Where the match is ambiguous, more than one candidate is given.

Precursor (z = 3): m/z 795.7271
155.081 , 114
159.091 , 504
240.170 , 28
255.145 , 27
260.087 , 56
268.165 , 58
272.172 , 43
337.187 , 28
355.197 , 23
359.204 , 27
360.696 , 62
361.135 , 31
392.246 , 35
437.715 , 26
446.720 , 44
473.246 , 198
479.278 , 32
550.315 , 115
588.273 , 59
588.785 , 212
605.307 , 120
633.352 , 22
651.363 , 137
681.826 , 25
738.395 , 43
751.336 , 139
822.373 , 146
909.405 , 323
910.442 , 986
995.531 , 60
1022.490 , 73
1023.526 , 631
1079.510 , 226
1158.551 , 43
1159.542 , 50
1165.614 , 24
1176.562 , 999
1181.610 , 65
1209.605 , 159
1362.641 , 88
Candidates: {"[TMTpro]-SSATSGDIWPGLSAYDNSPR": 0.99}
Modifications: a TMTpro tag on the N-terminus; Formula: C97[13C]7H158N26[15N]2O36; Theoretical neutral mass: 2384.1569 Da; Intensity explained: 95%; Order not fixed by the main ion series: G6-D7, P19-R20
Peak assignments: 155.08 is int PG | 159.09 is immonium W | 255.15 is y2-NH3 | 260.09 is int SGD | 268.17 is int PGL | 272.17 is y2 | 355.20 is int PGLS | 359.20 is y3 | 361.14 is int TSGD | 392.25 is b1 | 473.25 is y4 | 479.28 is b2 | 550.32 is b3 | 588.27 is y5 | 588.79 is y11 2+ | 633.35 is b4-H2O | 651.36 is b4 | 681.83 is y12 2+ | 738.40 is b5 | 751.34 is y6 | 822.37 is y7 | 909.41 is y8 | 910.44 is b7 | 995.53 is a8 | 1022.49 is y9 | 1023.53 is b8 | 1079.51 is y10 | 1158.55 is y11-H2O | 1159.54 is y11-NH3 | 1176.56 is y11 | 1181.61 is a9 | 1209.61 is b9 | 1362.64 is y12

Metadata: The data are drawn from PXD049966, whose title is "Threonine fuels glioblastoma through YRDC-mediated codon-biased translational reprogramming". This sample is of Homo sapiens origin. Cell pellets lysed in NP-40 buffer with protease and phosphatase inhibitors; 50 µg protein trypsin-digested, TMTpro labelled, fractionated, and analysed on an Orbitrap Fusion Lumos with MS2 acquisition. Sample details: strain: GSC456; material: glioblastoma stem cells; health: glioblastoma; fraction: 04. The digestion used trypsin. Instrument: Orbitrap Fusion Lumos, HCD.